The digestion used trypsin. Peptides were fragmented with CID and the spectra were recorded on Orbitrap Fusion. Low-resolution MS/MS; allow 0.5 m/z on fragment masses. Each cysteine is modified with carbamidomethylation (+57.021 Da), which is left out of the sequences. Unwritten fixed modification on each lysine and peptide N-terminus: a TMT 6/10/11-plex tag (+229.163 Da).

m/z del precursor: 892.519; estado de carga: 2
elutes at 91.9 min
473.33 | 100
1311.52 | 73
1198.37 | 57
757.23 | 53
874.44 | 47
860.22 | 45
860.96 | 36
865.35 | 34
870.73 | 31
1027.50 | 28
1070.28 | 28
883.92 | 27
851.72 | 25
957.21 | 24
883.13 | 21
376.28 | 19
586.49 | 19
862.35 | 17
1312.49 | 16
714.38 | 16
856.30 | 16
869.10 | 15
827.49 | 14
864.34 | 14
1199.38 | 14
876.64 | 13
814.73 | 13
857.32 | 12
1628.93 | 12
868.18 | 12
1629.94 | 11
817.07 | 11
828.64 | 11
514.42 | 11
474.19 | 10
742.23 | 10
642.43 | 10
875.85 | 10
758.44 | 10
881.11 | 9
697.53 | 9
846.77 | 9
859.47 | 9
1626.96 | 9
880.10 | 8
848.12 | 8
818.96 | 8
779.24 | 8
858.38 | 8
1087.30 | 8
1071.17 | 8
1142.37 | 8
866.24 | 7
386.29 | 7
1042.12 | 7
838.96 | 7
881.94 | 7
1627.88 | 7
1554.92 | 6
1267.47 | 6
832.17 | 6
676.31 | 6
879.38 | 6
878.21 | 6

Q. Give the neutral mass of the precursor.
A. 1783.023 Da [(m/z − 1.00728) × 2].

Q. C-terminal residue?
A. K, lysine.

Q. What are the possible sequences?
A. GVQQDEALQLPK 99%

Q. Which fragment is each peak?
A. 473.33: y2, 1311.52: b10, 1198.37: b9, 757.23: b5, 1027.50: y7, 1070.28: b8, 957.21: b7, 376.28: y1, 586.49: y3, 1312.49: b10 13C, 714.38: y4, 827.49: y5, 1199.38: b9 13C, 868.18: b6-H2O, 514.42: y7(2+) or b3, 474.19: y2 13C, 642.43: b4, 1071.17: b8 13C, 1142.37: y8, 386.29: b2

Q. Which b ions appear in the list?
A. b2, b4, b5, b7, b8, b9 and b10.

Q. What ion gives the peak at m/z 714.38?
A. The ion at m/z 714.38 is y4, corresponding to the last 4 residues (QLPK), charge 1+.